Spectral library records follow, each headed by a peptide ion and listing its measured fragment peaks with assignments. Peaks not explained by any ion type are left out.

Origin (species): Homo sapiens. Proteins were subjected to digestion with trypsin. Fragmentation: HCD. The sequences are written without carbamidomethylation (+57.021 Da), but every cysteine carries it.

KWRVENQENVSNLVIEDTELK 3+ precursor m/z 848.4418
(101.072 362) <immonium Q>
(102.056 246) <immonium E>
(129.102 1000) <y_1-H2O>
(130.086 261) <y_1-NH3>
(147.113 359) <y_1>
(159.091 172) <immonium W>
(260.197 338) <y_2>
(315.166 163) <int(SNL)>
(371.229 94) <y_3-H2O>
(490.289 247) <y_4>
(584.286 150) <b_9-NH3++>
(592.795 228) <b_9++>
(605.316 206) <y_5>
(699.392 111) <b_5>
(734.355 400) <y_6>
(813.432 126) <b_6>
(946.509 430) <y_8>
(1059.585 100) <y_9>
(1070.531 145) <b_8>
(1184.568 128) <b_9>
(1260.657 96) <y_11>
ID confidence: very high

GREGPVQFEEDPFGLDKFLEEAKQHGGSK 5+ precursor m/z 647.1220
(249.125 563) <b_5++>
(259.107 75) <int(FE-H2O)>
(277.118 404) <int(FE)>
(298.661 253) <b_6++>
(348.187 104) <y_4>
(362.690 234) <b_7++>
(400.193 281) <b_4>
(406.160 79) <int(FEE)>
(406.721 96) <y_8++>
(436.224 101) <b_8++>
(485.246 127) <y_5>
(521.187 149) <int(FEED)>
(530.260 64) <int(PFGLD)>
(568.320 338) <a_6>
(596.314 1000) <b_6>
(613.300 113) <y_6>
(663.345 779) <y_18+++>
(696.382 66) <a_7>
(701.687 186) <y_19+++>
(724.372 682) <b_7>
(729.887 62) <y_13++>
(730.389 75) <y_13++ isotope>
(741.398 88) <y_7>
(744.700 229) <y_20+++>
(787.400 112) <y_14++>
(787.716 217) <y_21+++>
(812.437 87) <y_8>
(831.069 63) <b_22+++>
(836.738 484) <y_22+++>
(843.941 60) <y_15++>
(871.441 110) <b_8>
(872.452 355) <y_16++>
(941.478 83) <y_9>
(945.987 202) <y_17++>
(985.509 76) <y_18-H2O++>
(994.513 903) <y_18++>
(1052.027 197) <y_19++>
(1070.521 103) <y_10>
(1107.545 63) <y_20-H2O++>
(1116.548 210) <y_20++>
(1181.069 63) <y_21++>
(1183.603 61) <y_11>
ID confidence: very high

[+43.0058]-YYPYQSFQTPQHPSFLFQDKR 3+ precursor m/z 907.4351
(207.077 582) <b_1>
(216.097 41) <int(QS)>
(226.117 76) <int(PQ)>
(233.128 618) <int(YP-CO)>
(235.120 54) <int(HP)>
(261.123 429) <int(YP)>
(292.129 58) <int(YQ)>
(303.214 1000) <y_2>
(370.141 70) <b_2>
(389.182 384) <int(PYQ)>
(476.211 73) <int(PYQS)>
(546.292 42) <y_4>
(569.304 59) <y_9++>
(693.366 146) <y_5>
(750.395 187) <y_12++>
(750.896 204) <y_12++ isotope>
(856.423 47) <y_14-NH3++>
(981.999 177) <y_16++>
(982.497 333) <y_16++ isotope>
(1037.525 150) <y_17-NH3++>
(1040.553 179) <y_8>
(1120.581 53) <y_9-NH3>
(1137.606 927) <y_9>
(1176.080 80) <y_19++>
(1274.663 77) <y_10>
(1499.758 371) <y_12>
(1500.767 406) <y_12 isotope>
(1600.806 59) <y_13>
ID confidence: very high

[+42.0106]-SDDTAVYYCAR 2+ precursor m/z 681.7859
(102.055 221) <a_1>
(130.050 63) <b_1>
(133.043 88) <immonium C(cam)>
(136.076 657) <immonium Y>
(158.092 61) <y_1-NH3>
(173.092 109) <int(TA)>
(175.119 377) <y_1>
(217.082 828) <a_2>
(227.066 66) <b_2-H2O>
(245.077 562) <b_2>
(246.156 92) <y_2>
(263.138 62) <int(VY)>
(270.108 229) <int(DTA-H2O)>
(288.119 138) <int(DTA)>
(324.101 72) <int(YC)>
(327.133 68) <int(YY)>
(360.104 207) <b_3>
(389.159 149) <y_3-NH3>
(406.187 147) <y_3>
(443.140 217) <b_4-H2O>
(461.151 136) <b_4>
(487.164 66) <int(YYC)>
(514.177 123) <b_5-H2O>
(532.184 74) <b_5>
(552.222 89) <y_4-NH3>
(569.250 385) <y_4>
(715.285 89) <y_5-NH3>
(732.313 1000) <y_5>
(831.382 746) <y_6>
(902.419 484) <y_7>
(1003.468 207) <y_8>
(1118.494 220) <y_9>
ID confidence: very high

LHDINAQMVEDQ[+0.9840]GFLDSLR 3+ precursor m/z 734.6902
(120.081 191) <immonium F>
(173.129 110) <int(SL-CO)>
(175.120 261) <y_1>
(187.072 38) <int(Q[+0.9840]G)>
(200.103 43) <int(AQ)>
(201.124 114) <int(SL)>
(203.122 113) <int(MV-CO)>
(227.067 90) <int(ED-H2O)>
(229.119 110) <int(DI)>
(231.116 120) <int(MV)>
(245.077 141) <int(ED)>
(251.150 49) <b_2>
(288.203 128) <y_2>
(302.100 57) <int(DQ[+0.9840]G)>
(314.146 39) <int(NAQ)>
(344.146 106) <int(VED)>
(366.181 35) <b_3>
(375.235 564) <y_3>
(479.258 49) <b_4>
(490.263 819) <y_4>
(593.301 49) <b_5>
(603.347 833) <y_5>
(664.342 167) <b_6>
(750.414 314) <y_6>
(775.372 45) <b_7-NH3>
(792.401 576) <b_7>
(807.438 1000) <y_7>
(906.413 97) <b_8-NH3>
(923.441 564) <b_8>
(936.471 190) <y_8>
(1022.509 180) <b_9>
(1051.509 379) <y_9>
(1151.551 154) <b_10>
(1162.548 119) <y_10-H2O>
(1180.550 403) <y_10>
(1279.620 54) <y_11>
ID confidence: very high